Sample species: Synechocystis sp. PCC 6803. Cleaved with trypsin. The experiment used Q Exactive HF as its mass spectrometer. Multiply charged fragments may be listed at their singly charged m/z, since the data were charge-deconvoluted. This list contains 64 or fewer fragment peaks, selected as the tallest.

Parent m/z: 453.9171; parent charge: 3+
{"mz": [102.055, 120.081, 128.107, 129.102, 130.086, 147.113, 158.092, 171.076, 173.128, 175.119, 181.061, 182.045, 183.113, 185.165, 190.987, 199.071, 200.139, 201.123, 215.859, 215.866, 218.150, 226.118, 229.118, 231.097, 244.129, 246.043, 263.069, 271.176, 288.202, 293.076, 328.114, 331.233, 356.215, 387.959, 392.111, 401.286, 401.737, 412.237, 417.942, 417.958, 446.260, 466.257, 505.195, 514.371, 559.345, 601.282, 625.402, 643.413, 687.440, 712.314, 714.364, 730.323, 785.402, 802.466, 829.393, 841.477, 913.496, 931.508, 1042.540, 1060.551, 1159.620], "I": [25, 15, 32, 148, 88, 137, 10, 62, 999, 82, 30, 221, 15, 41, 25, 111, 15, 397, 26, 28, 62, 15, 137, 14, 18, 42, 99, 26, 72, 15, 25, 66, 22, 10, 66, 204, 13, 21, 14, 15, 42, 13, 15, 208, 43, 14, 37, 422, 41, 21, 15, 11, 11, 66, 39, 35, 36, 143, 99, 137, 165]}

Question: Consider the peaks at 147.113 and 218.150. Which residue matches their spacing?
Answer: The spacing comes out at 71.037. That corresponds to alanine (A), residue mass 71.037.

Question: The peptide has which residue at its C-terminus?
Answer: It is lysine (K).

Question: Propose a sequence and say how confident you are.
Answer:
#1 SLVEEDKLDLAK (0.99)

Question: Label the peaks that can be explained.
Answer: y1 at 147.113, y2 at 218.150, y3 at 331.233, y4 at 446.260, y5 at 559.345, y6 at 687.440, y7 at 802.466, y7++ at 401.737, y8 at 931.508, y8++ at 466.257, y9 at 1060.551, y10 at 1159.620, b2 at 201.123, y1-H2O at 129.102, y1-NH3 at 130.086, y2-H2O at 200.139, y8-H2O at 913.496, y9-H2O at 1042.540, b2-H2O at 183.113, a2 at 173.128, internal-VE at 229.118, internal-DK at 244.129, imm. E at 102.055

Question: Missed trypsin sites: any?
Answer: After K7; 1 in total.

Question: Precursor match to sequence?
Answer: m/z calculated: 453.9170. Resulting error: +0.1 ppm.

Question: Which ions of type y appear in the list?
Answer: y1, y2, y3, y4, y5, y6, y7, y8, y9 and y10.

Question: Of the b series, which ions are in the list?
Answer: b2.